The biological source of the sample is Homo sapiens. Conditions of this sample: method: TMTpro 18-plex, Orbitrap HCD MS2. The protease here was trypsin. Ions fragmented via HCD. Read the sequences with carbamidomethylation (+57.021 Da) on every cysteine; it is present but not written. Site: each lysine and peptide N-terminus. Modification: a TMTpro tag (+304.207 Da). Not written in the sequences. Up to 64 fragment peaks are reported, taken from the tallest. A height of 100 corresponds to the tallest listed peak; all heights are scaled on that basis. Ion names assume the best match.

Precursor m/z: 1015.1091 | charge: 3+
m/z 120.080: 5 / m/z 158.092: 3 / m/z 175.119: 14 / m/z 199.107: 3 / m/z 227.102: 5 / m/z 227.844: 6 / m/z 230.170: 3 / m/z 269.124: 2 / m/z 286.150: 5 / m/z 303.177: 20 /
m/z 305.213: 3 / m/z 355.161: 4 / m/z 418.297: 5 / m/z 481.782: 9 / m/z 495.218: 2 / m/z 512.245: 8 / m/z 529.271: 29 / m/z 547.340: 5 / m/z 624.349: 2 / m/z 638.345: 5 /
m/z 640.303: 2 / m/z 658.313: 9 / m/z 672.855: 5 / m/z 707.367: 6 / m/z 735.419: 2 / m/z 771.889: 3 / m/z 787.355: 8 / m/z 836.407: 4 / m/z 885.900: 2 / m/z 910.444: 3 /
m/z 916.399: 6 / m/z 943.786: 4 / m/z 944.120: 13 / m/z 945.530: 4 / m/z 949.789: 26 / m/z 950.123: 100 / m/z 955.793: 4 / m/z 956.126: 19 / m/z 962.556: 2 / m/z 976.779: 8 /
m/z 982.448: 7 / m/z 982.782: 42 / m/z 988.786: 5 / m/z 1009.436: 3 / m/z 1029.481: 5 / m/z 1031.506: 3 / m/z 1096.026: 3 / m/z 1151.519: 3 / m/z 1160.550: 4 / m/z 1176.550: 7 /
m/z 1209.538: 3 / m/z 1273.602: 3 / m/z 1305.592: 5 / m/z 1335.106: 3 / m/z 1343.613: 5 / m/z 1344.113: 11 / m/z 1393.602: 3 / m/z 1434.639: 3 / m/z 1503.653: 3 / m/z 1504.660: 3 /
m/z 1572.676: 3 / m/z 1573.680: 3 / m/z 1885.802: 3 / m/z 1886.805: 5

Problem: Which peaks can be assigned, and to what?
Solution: 175.119 (y1), 303.177 (y2), 529.271 (y4), 658.313 (y5), 787.355 (y6), 916.399 (y7), 1029.481 (y8), 1176.550 (y9), 1305.592 (y10), 1434.639 (y11), 418.297 (b1), 547.340 (b2), 735.419 (b4), 962.556 (b6), 481.782 (b6^2+), 638.345 (b9^2+), 158.092 (y1-NH3), 286.150 (y2-NH3), 512.245 (y4-NH3), 640.303 (y5-H2O), 1503.653 (y12-H3PO4), 945.530 (b6-NH3), 672.855 (b10-H3PO4^2+), 982.448 (prec-H3PO4^3+), 1009.436 (prec-NH3^3+), 355.161 (PEQ internal), 120.080 (Imm-F), 305.213 (tag ion), 1504.660 (y12-H3PO4 isotope)

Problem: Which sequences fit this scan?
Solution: LESTARPSES[Phospho]S[Phospho]EEFLEEEPEQR
Conf.: 90%
Alternative assignments: LESTARPS[Phospho]ESS[Phospho]EEFLEEEPEQR (5%)
Same sequence; the site is what is uncertain.